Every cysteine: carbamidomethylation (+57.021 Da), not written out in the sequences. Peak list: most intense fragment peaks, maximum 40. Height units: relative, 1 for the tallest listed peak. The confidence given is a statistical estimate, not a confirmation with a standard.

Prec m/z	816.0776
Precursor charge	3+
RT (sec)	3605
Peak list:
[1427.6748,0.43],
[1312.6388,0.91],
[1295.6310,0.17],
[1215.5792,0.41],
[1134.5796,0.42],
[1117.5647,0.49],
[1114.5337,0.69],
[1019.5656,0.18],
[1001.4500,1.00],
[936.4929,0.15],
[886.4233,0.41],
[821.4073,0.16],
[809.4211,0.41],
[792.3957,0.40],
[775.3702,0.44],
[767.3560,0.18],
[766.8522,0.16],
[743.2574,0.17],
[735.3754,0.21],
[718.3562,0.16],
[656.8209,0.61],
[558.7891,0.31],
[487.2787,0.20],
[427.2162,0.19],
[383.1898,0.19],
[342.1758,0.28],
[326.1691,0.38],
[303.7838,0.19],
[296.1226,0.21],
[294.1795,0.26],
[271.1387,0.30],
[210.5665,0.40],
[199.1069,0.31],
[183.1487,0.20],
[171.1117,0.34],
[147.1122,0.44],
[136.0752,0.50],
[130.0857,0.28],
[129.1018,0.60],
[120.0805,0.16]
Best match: QGKPNGGLGPIDPTIDSNYDFLK [fairly confident]
Formula: C109H168N28O36
Calculated mass: 2445.2176 Da
Error: -2.7 ppm
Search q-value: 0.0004
Protein: Beta-hexosaminidase (LOC116287940, A0A6P8HD84)
Precursor neutral mass: 2445.211 Da
Labelled peaks: 120.08 -> F immonium, 129.10 -> y1-H2O, 130.09 -> y1-NH3, 136.08 -> Y immonium, 147.11 -> y1, 171.11 -> int(GL), 199.11 -> int(PT), 326.17 -> int(PID), 342.18 -> int(NGGL), 383.19 -> int(GPID), 427.22 -> int(IDPT), 558.79 -> b12-H2O²⁺, 656.82 -> y11²⁺, 735.38 -> b8-NH3, 792.40 -> b9-NH3, 809.42 -> b9, 886.42 -> y7, 1001.45 -> y8, 1019.57 -> b11, 1114.53 -> y9, 1117.56 -> b12-NH3, 1134.58 -> b12, 1215.58 -> y10, 1312.64 -> y11, 1427.67 -> y12

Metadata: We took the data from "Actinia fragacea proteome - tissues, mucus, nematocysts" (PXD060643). Sample origin: Actinia fragacea. Conditions of this sample: extract: SDT buffer protein extract, trypsin digest. The peptides come from proteins digested with trypsin. Fragmentation: HCD; instrument: Q Exactive HF.